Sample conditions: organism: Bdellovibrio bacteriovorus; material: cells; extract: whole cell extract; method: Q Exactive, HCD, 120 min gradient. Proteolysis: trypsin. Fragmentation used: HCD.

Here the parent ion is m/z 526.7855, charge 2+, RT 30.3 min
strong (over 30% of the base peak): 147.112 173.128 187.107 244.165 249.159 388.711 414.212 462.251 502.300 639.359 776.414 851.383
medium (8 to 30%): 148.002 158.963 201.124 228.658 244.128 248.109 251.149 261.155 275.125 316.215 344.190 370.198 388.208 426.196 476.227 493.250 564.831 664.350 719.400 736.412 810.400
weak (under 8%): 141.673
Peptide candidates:
1. YIHHLQNK, probability 99%
Formula: C48H73N15O12 | Order taken from the database: Y1-I2
Explained peaks: {"147.11": "y1+", "244.13": "y2-NH3+", "249.16": "a2+", "251.15": "int. IH", "261.16": "y2+", "275.13": "int. HH", "388.21": "int. IHH", "388.71": "y6++", "414.21": "b3+", "493.25": "int. HLQN", "502.30": "y4+", "639.36": "y5+", "664.35": "b5+", "776.41": "y6+"}